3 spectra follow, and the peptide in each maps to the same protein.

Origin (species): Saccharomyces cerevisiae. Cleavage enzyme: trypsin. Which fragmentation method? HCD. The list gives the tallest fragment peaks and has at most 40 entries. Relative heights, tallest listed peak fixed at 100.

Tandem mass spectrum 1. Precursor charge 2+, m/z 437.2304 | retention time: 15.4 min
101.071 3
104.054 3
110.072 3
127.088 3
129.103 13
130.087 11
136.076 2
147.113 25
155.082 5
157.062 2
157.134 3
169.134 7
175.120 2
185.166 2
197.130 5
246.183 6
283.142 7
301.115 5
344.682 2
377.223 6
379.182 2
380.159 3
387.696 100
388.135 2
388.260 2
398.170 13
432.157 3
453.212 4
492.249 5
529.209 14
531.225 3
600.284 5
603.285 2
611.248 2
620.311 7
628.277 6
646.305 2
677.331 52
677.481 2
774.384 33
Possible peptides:
- VPGQDMVK (prob. 99%)
Ions assigned: 147.113 -> y1 | 246.183 -> y2 | 377.223 -> y3 | 492.249 -> y4 | 620.311 -> y5 | 677.331 -> y6 | 774.384 -> y7 | 387.696 -> y7^2 | 197.130 -> b2 | 628.277 -> b6 | 129.103 -> y1-18 | 130.087 -> y1-17 | 603.285 -> y5-17 | 379.182 -> y7-17^2 | 611.248 -> b6-17 | 169.134 -> a2 | 600.284 -> a6 | 127.088 -> int PG-28 | 155.082 -> int PG | 283.142 -> int PGQ | 301.115 -> int GQD | 398.170 -> int PGQD | 432.157 -> int GQDM | 529.209 -> int PGQDM | 101.071 -> imm Q | 104.054 -> imm M

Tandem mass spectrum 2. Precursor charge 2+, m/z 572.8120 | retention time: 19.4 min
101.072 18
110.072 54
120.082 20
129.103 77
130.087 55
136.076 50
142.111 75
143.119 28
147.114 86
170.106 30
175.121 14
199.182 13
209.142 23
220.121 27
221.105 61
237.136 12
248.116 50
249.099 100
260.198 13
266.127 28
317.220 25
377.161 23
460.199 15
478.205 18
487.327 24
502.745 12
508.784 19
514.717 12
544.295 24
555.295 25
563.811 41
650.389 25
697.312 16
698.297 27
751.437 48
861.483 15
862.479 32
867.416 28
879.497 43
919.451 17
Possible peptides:
- QHQTYGLGIK (prob. 99%)
Ions assigned: 147.114 -> y1 | 260.198 -> y2 | 317.220 -> y3 | 487.327 -> y5 | 650.389 -> y6 | 751.437 -> y7 | 879.497 -> y8 | 508.784 -> y9^2 | 266.127 -> b2 | 129.103 -> y1-18 | 130.087 -> y1-17 | 861.483 -> y8-18 | 862.479 -> y8-17 | 248.116 -> b2-18 | 249.099 -> b2-17 | 377.161 -> b3-17 | 478.205 -> b4-17 | 697.312 -> b6-18 | 698.297 -> b6-17 | 867.416 -> b8-18 | 101.072 -> a1 | 563.811 -> parent-18^2 | 110.072 -> imm H | 136.076 -> imm Y

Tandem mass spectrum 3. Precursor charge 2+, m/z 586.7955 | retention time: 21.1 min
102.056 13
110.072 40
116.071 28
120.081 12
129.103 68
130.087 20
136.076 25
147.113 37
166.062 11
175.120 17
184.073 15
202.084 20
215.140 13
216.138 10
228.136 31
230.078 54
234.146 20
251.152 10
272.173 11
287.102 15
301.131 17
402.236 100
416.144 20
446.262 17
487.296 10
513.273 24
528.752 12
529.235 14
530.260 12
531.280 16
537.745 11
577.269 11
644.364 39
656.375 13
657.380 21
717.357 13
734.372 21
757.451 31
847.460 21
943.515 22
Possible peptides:
- NDGEILEPASK (prob. 99%)
Ions assigned: 147.113 -> y1 | 234.146 -> y2 | 402.236 -> y4 | 531.280 -> y5 | 644.364 -> y6 | 757.451 -> y7 | 943.515 -> y9 | 230.078 -> b2 | 287.102 -> b3 | 416.144 -> b4 | 529.235 -> b5 | 129.103 -> y1-18 | 130.087 -> y1-17 | 216.138 -> y2-18 | 513.273 -> y5-18 | 202.084 -> a2 | 102.056 -> imm E

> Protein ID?
Probable electron transfer flavoprotein-ubiquinone oxidoreductase, mitochondrial (CIR2, Q08822).

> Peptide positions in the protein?
QHQTYGLGIK (266-275), NDGEILEPASK (502-512), VPGQDMVK (550-557).

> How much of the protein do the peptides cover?
Of 631 residues, they cover 29 (5%).